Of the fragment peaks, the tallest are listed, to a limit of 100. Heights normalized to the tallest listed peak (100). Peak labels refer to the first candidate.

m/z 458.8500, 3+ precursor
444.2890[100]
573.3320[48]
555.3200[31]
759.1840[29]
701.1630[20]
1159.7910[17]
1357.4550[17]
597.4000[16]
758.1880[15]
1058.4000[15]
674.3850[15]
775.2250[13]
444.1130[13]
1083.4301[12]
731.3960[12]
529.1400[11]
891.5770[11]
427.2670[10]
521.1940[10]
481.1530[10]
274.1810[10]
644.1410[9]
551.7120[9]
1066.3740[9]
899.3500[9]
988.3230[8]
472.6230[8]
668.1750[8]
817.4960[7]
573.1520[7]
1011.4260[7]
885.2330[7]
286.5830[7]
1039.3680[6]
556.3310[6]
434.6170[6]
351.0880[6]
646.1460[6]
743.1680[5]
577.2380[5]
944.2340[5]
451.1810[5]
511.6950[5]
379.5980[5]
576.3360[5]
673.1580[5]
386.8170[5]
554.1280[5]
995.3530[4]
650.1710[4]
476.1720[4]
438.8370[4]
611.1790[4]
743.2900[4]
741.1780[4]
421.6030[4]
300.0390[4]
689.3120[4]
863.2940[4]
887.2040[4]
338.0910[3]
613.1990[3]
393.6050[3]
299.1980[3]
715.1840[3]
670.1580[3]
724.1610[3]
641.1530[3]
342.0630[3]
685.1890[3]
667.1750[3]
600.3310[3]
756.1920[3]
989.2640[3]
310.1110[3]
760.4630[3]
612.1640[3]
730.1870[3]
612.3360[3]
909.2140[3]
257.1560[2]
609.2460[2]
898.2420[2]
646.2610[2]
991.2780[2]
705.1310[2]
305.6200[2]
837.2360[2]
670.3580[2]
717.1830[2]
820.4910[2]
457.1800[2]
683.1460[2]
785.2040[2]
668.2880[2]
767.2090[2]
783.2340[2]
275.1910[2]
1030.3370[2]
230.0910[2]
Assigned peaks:
y4: 444.2890
y5: 573.3320
y5-H2O: 555.3200
b6: 701.1630
y6: 674.3850
y10-H2O: 1083.4301
y7: 731.3960
y4-NH3: 427.2670
b5: 644.1410
y8: 899.3500
y2-NH3: 257.1560
b6-H2O: 683.1460
Proposed sequence: C[Carbamidomethyl]IAMDGTEGLVR with an iron(III) ion in place of three protons (+52.911 Da) (unlocalised) (40%)

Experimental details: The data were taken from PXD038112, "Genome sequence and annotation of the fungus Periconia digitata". Source species: Periconia digitata. The sample: strain: Y3 (CNCM I-4278); material: mycelium. Digestion enzyme: trypsin. Note that the instrument was timsTOF Pro.